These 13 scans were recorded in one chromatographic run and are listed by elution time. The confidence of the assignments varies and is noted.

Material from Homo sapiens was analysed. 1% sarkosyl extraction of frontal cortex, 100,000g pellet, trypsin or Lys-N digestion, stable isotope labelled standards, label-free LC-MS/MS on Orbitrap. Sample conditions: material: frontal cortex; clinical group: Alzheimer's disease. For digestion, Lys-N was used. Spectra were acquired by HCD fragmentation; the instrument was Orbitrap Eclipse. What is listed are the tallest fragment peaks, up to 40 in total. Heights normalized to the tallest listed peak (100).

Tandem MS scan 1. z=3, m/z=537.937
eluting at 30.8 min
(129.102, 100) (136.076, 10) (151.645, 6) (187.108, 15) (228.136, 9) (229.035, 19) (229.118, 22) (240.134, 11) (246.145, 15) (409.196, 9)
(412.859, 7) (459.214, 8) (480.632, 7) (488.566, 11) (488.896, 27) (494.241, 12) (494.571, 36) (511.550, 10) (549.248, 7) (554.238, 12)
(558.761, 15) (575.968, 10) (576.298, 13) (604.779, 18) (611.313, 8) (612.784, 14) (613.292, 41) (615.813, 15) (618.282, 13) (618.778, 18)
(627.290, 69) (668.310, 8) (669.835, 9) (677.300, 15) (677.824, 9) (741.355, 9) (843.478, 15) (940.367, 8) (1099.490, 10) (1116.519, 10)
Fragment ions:
* 246.145 = y2+ +NL
* 611.313 = y5+ +DHI
* 677.824 = y12++
* 1116.519 = b10+
* 558.761 = b10++
* 627.290 = b11++ +H
* 229.118 = y2-NH3+
* 240.134 = b2-H2O+
* 1099.490 = b10-NH3+
* 618.282 = b11-H2O++
* 618.778 = b11-NH3++
First choice: KEGVKTENN[+0.9840]DHINL - 0.45; KEGVKTEN[+0.9840]NDHINL - 0.40
These differ only in where the modification sits.
Observed mass: 1610.789 Da

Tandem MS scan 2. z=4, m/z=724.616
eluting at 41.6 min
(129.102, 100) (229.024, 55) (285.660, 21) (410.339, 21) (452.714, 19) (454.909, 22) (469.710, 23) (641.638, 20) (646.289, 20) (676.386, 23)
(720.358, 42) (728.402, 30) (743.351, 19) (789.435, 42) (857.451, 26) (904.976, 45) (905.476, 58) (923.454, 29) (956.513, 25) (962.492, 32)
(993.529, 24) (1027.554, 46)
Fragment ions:
* 728.402 = y7+
* 857.451 = y8+ +E
* 956.513 = y9+ +V
* 1027.554 = y10+ +A
* 676.386 = y13++ +PVK
* 789.435 = y15++ +PE
* 904.976 = y18++ +GSS
* 962.492 = y19++ +N[+0.9840]
* 720.358 = precursor-NH3++++
* 905.476 = y18++ isotope
First choice: KQDSKEANAN[+0.9840]GSSPEPVKAVEARSPGLQ - 0.85
Intensity explained: 50%
Observed mass: 2894.435 Da
Stretches of unproven order: K1-A9, G11-S13, P14-E15, P16-K18, A22-Q28

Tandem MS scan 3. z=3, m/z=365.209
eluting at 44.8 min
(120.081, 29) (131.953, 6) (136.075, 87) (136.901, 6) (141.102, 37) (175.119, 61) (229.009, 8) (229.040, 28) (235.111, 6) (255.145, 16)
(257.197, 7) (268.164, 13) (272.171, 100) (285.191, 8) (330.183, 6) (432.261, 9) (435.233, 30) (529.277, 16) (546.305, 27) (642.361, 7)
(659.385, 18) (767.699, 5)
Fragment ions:
* 175.119 = y1+ +R
* 272.171 = y2+ +P
* 435.233 = y3+ +Y
* 285.191 = b2+ +[+43.0058]-KI
* 432.261 = b3+ +F
* 546.305 = b4+ +N
* 659.385 = b5+ +L
* 255.145 = y2-NH3+
* 268.164 = b2-NH3+
* 529.277 = b4-NH3+
* 642.361 = b5-NH3+
* 257.197 = a2+
* 120.081 = immonium F
* 136.075 = immonium Y
First choice: [+43.0058]-KIFNLYPR - 0.85
Intensity explained: 81%
Observed mass: 1092.605 Da
Stretches of unproven order: K1-I2

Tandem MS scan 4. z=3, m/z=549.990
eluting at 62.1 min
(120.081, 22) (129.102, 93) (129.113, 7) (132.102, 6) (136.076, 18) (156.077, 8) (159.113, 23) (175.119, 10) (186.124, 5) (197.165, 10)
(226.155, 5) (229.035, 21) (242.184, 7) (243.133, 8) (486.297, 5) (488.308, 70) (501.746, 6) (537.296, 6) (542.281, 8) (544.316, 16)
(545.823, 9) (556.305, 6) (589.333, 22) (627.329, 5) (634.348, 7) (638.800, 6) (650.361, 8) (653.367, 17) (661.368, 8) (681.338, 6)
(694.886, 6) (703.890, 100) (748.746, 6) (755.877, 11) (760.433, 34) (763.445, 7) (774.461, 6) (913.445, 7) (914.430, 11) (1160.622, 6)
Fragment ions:
* 175.119 = y1+ +R
* 488.308 = y8++
* 545.823 = y9++ +N[+0.9840]
* 589.333 = y10++ +S
* 653.367 = y11++ +Q
* 703.890 = y12++ +T
* 760.433 = y13++ +I
* 242.184 = b2+ +KI
* 774.461 = y6-NH3+
* 694.886 = y12-H2O++
* 544.316 = precursor-NH3+++
* 129.113 = immonium R
* 136.076 = immonium Y
First choice: KITQSN[+0.9840]AILRYIAR - 0.99
Intensity explained: 50%
Observed mass: 1646.948 Da
Stretches of unproven order: A7-A13

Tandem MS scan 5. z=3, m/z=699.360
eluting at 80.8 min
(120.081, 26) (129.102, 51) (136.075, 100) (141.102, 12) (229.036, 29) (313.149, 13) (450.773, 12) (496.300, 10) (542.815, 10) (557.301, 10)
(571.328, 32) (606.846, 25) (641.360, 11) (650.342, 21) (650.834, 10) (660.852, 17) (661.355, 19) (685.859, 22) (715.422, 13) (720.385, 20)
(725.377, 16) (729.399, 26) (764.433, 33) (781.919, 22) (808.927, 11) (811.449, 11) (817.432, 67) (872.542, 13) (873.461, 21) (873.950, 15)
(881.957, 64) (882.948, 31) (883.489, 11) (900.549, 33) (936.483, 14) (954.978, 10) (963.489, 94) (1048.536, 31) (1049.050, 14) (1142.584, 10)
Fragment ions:
* 764.433 = y6+
* 936.483 = y8+ +GD
* 660.852 = y11++ +LRD
* 725.377 = y12++ +E
* 781.919 = y13++ +L
* 817.432 = y14++ +A
* 881.957 = y15++ +E
* 963.489 = y16++ +Y
* 808.927 = y14-NH3++
* 954.978 = y16-NH3++
* 1142.584 = b10-H2O+
* 1048.536 = precursor++
* 136.075 = immonium Y
* 661.355 = y11++ isotope
First choice: GIYEALELRDGDKQRYLG - 0.90
Intensity explained: 50%
Observed mass: 2095.058 Da
Stretches of unproven order: G1-I2, L8-D10, G11-D12, K13-G18

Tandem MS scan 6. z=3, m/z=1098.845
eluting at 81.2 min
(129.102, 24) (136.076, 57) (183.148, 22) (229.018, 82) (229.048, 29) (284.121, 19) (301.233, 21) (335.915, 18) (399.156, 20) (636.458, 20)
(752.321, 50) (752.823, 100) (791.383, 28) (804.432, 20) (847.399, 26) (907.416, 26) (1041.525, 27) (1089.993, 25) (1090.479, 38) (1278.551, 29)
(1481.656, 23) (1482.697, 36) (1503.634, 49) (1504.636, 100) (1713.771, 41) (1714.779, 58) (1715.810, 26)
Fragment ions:
* 791.383 = y6+
* 1278.551 = y11+
* 1504.636 = y13+ +PE
* 752.823 = y13++
* 1714.779 = y15+ +PI
* 907.416 = y16++ +V
* 1041.525 = b9+
* 399.156 = int(PEGD)
* 136.076 = immonium Y
First choice: KLLNQEEGEYYNVPIPEGDEEGN[+0.9840]MELRQ - 0.40; KLLNQEEGEYYNVPIPEGDEEGNMELRQ[+0.9840] - 0.15
These differ only in where the modification sits.
Observed mass: 3293.513 Da

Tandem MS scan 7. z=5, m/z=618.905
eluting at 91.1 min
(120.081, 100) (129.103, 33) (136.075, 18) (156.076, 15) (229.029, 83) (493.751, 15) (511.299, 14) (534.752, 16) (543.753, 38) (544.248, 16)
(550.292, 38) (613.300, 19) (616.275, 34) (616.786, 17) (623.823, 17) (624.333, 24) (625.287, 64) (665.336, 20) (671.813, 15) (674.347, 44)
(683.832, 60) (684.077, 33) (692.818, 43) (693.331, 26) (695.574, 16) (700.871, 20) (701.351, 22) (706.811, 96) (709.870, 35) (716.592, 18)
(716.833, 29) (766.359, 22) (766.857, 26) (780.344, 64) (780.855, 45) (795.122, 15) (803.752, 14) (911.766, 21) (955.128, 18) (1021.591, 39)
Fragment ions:
* 493.751 = y8++
* 550.292 = y9++ +I
* 623.823 = y10++ +F
* 674.347 = y11++ +T
* 709.870 = y12++ +A
* 543.753 = b9++
* 625.287 = b10++ +Y
* 706.811 = b11++ +Y
* 780.344 = b12++ +F
* 665.336 = y11-H2O++
* 700.871 = y12-H2O++
* 701.351 = y12-NH3++
* 534.752 = b9-H2O++
* 616.275 = b10-H2O++
* 120.081 = immonium F
* 136.075 = immonium Y
First choice: RLQEGYDHSYYFIATFITDHIRHHA - 0.90
Intensity explained: 49%
Observed mass: 3089.489 Da
Stretches of unproven order: R1-S9, T18-A25

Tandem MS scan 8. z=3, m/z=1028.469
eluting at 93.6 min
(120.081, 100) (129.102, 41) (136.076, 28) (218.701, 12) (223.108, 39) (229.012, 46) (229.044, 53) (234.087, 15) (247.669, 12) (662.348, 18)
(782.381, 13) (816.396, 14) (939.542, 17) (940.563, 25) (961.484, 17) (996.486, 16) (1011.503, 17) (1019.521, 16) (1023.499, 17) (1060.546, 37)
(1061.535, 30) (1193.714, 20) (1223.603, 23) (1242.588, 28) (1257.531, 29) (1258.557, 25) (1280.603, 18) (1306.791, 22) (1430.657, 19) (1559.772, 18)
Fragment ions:
* 223.108 = y2+ +FG
* 1257.531 = y11+
* 662.348 = b6+
* 961.484 = b9+ +NNA
* 1060.546 = b10+ +V
* 1223.603 = b11+ +Y
* 1280.603 = b12+ +G
* 120.081 = immonium F
* 136.076 = immonium Y
First choice: KETFGVNNAVYGIDAMNPSSRDDFTEFG via the M+2 peak - 0.85
Intensity explained: 39%
Observed mass: 3082.385 Da (M+2 peak)
Stretches of unproven order: K1-V6, N7-A9, I13-N17, P18-E26, F27-G28

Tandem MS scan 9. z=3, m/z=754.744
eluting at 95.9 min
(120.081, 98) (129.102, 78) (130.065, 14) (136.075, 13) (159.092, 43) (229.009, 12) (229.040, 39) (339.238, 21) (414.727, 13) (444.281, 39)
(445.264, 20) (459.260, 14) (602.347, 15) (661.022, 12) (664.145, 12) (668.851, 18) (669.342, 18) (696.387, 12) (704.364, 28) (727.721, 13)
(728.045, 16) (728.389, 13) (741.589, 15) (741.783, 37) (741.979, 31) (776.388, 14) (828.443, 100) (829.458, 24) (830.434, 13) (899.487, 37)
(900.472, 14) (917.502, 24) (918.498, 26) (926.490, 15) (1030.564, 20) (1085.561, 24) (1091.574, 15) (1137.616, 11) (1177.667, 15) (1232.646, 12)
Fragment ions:
* 444.281 = y4+
* 602.347 = y6+ +SA
* 828.443 = y8+ +PE
* 414.727 = y8++
* 899.487 = y9+ +A
* 1085.561 = y10+ +W
* 1232.646 = y11+ +F
* 917.502 = b7+
* 459.260 = b7++
* 1177.667 = b9+ +IF
* 900.472 = b7-NH3+
* 339.238 = int(PLK)
* 120.081 = immonium F
* 159.092 = immonium W
* 918.498 = b7+ isotope
First choice: KK[+57.0215]EDLVFIFWAPESAPLKS - 0.15; KKED[+57.0215]LVFIFWAPESAPLKS - 0.10; KKE[+57.0215]DLVFIFWAPESAPLKS - 0.10
These differ only in where the modification sits.
Observed mass: 2261.210 Da

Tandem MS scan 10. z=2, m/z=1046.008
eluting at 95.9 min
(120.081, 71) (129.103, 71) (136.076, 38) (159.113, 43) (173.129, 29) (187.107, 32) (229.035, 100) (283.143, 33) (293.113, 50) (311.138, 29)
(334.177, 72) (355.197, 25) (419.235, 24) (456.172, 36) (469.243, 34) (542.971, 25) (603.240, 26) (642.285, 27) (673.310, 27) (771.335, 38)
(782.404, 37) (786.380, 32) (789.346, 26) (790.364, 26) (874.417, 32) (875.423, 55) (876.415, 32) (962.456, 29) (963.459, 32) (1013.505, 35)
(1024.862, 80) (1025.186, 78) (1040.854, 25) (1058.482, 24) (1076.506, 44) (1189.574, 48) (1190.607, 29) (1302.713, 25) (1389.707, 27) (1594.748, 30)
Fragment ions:
* 875.423 = y8+
* 962.456 = y9+ +S
* 1076.506 = y10+ +N
* 1189.574 = y11+ +L
* 1594.748 = y14+ +YEI
* 187.107 = b2+ +SV
* 334.177 = b3+ +F
* 789.346 = b6+ +YYE
* 1058.482 = y10-H2O+
* 642.285 = b5-H2O+
* 771.335 = b6-H2O+
* 159.113 = a2+
* 355.197 = int(PEK)
* 456.172 = int(YYE)
* 603.240 = int(FYYE)
* 120.081 = immonium F
* 136.076 = immonium Y
* 963.459 = y9+ isotope
First choice: SVFYYEILNSPEKAC[+57.0215]SLA - 0.90
Intensity explained: 44%
Observed mass: 2090.001 Da
Stretches of unproven order: S1-V2, Y5-E6, P11-A18

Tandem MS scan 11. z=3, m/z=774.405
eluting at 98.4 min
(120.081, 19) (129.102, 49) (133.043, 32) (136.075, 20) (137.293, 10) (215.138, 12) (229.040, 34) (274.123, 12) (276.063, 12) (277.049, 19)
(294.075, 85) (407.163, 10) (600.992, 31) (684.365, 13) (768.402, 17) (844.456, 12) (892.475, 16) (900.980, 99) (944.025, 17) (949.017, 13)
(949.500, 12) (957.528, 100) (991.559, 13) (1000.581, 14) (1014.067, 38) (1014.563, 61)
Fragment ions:
* 294.075 = y2+ +C[+57.0215]D
* 407.163 = y3+ +I
* 684.365 = b6+
* 900.980 = b15++
* 957.528 = b16++ +I
* 1014.067 = b17++ +I
* 276.063 = y2-H2O+
* 892.475 = b15-NH3++
* 949.017 = b16-NH3++
* 768.402 = precursor-NH3+++
* 274.123 = int(IC[+57.0215])
* 120.081 = immonium F
* 133.043 = immonium C(cam)
* 1014.563 = b17++ isotope
First choice: KDNINVKQTFERLVDIIC[+57.0215]D via the M+1 peak - 0.60
Observed mass: 2320.193 Da (M+1 peak)

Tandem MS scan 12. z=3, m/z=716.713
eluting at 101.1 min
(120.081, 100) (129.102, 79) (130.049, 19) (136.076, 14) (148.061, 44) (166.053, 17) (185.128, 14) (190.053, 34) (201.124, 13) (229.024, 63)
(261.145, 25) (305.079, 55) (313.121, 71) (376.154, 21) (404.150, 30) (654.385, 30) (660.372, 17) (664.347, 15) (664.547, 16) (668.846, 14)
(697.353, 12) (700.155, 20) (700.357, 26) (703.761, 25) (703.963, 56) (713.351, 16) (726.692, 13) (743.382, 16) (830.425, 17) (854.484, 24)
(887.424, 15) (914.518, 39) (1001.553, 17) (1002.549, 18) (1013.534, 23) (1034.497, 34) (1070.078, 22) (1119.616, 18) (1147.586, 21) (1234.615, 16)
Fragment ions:
* 148.061 = y1+ +E
* 261.145 = y2+ +L
* 914.518 = y8+
* 1001.553 = y9+ +S
* 830.425 = y15++
* 887.424 = b8+
* 1034.497 = b9+ +F
* 1147.586 = b10+ +L
* 1234.615 = b11+ +S
* 130.049 = y1-H2O+
* 654.385 = int(PDKLSL)
* 120.081 = immonium F
* 1002.549 = y9+ isotope
First choice: KVNFPEN[+0.9840]GFLSPDKLSLLE - 0.75; KVN[+0.9840]FPENGFLSPDKLSLLE - 0.05
These differ only in where the modification sits.
Observed mass: 2147.117 Da

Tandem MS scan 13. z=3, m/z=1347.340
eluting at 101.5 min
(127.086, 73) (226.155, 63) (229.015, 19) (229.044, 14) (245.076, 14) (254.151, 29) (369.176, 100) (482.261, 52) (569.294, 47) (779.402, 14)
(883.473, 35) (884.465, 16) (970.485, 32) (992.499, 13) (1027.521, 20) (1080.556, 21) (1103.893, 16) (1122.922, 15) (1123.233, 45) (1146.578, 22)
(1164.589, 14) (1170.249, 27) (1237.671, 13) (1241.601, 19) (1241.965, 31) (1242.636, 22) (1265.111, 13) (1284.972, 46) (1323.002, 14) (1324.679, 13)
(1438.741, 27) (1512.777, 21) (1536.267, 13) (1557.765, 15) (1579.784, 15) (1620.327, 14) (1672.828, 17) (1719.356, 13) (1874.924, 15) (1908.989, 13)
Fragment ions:
* 1512.777 = y15+
* 1874.924 = y18+ +PQH
* 254.151 = b2+ +[+57.0215]-PV
* 369.176 = b3+ +D
* 482.261 = b4+ +L
* 569.294 = b5+ +S
* 883.473 = b7+ +KW
* 970.485 = b8+ +S
* 1027.521 = b9+ +G
* 1237.671 = b11+ +PL
* 1324.679 = b12+ +S
* 1908.989 = b17+
* 1719.356 = b31++
* 1164.589 = y22-H2O++
* 127.086 = a1+
* 226.155 = a2+
* 245.076 = int(DE)
First choice: [+57.0215]-PVDLSKWSGPLSLQEVDEQPQHPLHVTYAGAAVDELG - 0.40
Observed mass: 4038.998 Da